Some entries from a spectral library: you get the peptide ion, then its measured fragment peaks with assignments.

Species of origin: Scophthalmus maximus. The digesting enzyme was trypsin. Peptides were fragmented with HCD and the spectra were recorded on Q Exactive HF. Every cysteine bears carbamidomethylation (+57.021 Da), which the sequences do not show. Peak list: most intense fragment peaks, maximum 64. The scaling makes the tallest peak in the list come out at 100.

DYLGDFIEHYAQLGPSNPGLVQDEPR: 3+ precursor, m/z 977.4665
110.0712	7	imm H
120.0810	16	imm F
133.0429	7	?
136.0756	14	imm Y
155.0813	6	internal GP
159.0917	6	?
175.1186	11	y1+
251.1023	16	a2+
272.1719	17	y2+
274.1196	12	?
279.0975	14	b2+
299.1360	6	internal PSN
302.1128	11	?
356.1569	6	internal GPSN
401.2134	9	y3+
505.7664	23	y9++
522.3058	10	?
548.7014	5	?
562.6943	16	?
605.2399	10	?
619.2369	25	?
637.3337	8	?
640.7621	7	?
644.3007	14	y5+
645.7574	7	?
654.2643	10	?
654.7514	100	?
683.3400	10	y13++
697.3021	22	?
710.8127	9	?
711.2992	81	b6+
743.3712	17	y6+
753.8474	6	?
767.3564	6	?
767.8433	39	?
823.4167	14	?
824.3903	13	b7+
856.4411	6	y7+
913.4751	16	y8+
952.4521	13	?
1010.5255	74	y9+
1061.5028	6	?
1067.4774	15	?
1124.5686	7	y10+
1174.5618	7	?
1182.5084	26	?
1184.5388	6	?
1211.5927	7	y11+
1253.5605	6	b10+
1270.1097	7	y23++
1283.5555	62	?
1285.5420	8	?
1308.6598	22	y12+
1316.1028	6	?
1324.5812	12	b11+
1365.6707	22	y13+
1396.6416	41	?
1398.6603	7	?
1421.5992	9	?
1452.6434	17	b12+
1509.7269	25	?
1565.7174	15	b13+
1622.7679	22	b14+
1693.8608	6	?
Probability correct: 0.99

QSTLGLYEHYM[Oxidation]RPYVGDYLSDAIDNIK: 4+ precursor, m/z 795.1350
110.0714	11	imm H
120.0807	12	?
129.1020	13	y1-H2O+
136.0756	57	imm Y
147.1126	16	y1+
175.1202	8	?
188.1032	9	a2+
197.1283	11	?
214.1550	19	?
216.0977	15	b2+
242.1504	24	?
354.1662	15	?
371.1919	13	?
374.2422	9	y3+
425.2030	38	?
442.2290	17	?
470.2235	8	b5-NH3+
489.2635	21	y4+
538.2888	20	?
555.3162	14	?
590.2881	23	?
602.3483	22	y5+
670.3116	19	b11++
673.3879	31	y6+
685.3563	8	?
703.3792	12	?
724.6636	13	?
760.3945	69	?
762.6934	13	y19+++
763.0377	9	?
775.1373	11	?
786.4121	100	?
786.6223	8	?
788.4144	34	y7+
790.6367	37	precursor-H2O++++
790.8870	63	precursor-NH3++++
791.1360	53	precursor-NH3++++ 13C
791.6232	18	?
830.0515	11	?
830.3987	10	?
860.4006	12	?
870.4352	10	?
871.4386	12	?
875.4467	83	y8+
888.4532	51	?
895.4367	8	?
916.7712	30	y23+++
954.4684	11	y24+++
973.4700	10	?
988.1788	13	?
988.5003	29	?
988.8209	15	?
1004.9626	10	b17-H2O++
1005.4603	51	b17-NH3++
1017.4974	17	?
1035.5222	90	?
1055.4933	11	?
1086.5143	14	?
1086.9983	46	b18-NH3++
1095.5162	9	b18++
1143.5448	13	y19++
1148.6039	27	?
1219.6451	26	?
1348.6879	35	?
Probability correct: 0.99

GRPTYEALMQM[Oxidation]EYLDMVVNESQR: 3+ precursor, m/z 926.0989
110.0714	14	?
120.0811	38	?
129.1021	30	?
130.0863	12	?
136.0753	46	imm Y
147.1129	21	?
159.0922	21	?
175.1191	27	y1+
214.1297	13	b2+
225.9636	15	?
232.0754	14	?
277.0862	13	internal M[Oxidation]E
390.2105	19	y3+
633.2927	66	y5+
647.8055	17	b11++
648.2994	22	?
704.3369	22	b6+
712.3173	20	b12++
712.8250	22	b12++ 13C
732.3646	100	y6+
754.8800	11	?
755.3798	33	?
763.3941	16	?
775.3738	30	b7+
793.8524	16	b13++
794.3508	19	b13++ 13C
802.3956	12	?
819.9019	12	?
820.4180	13	?
831.4286	49	y7+
860.4506	12	?
862.4391	12	?
870.3914	14	y14-H2O++
888.4602	49	b8+
905.4432	15	?
907.9274	13	?
908.4169	34	?
909.4033	11	?
911.4335	13	?
920.1032	14	precursor-H2O+++
920.4512	28	?
935.9162	12	y15-H2O++
962.4816	45	y8+
985.4660	14	?
991.4888	19	?
1019.4932	42	b9+
1050.5051	17	?
1077.4991	98	y9+
1079.4971	45	?
1079.9841	16	?
1143.9816	13	?
1144.4982	13	?
1147.5626	29	b10+
1167.5840	14	?
1190.5894	52	y10+
1264.6162	14	?
1274.0386	24	?
1274.5635	18	?
1276.6245	12	?
1353.6453	18	y11+
1354.6440	26	y11+ 13C
1355.6226	12	?
1423.6276	16	b12+
1424.6500	13	?
Probability correct: 0.99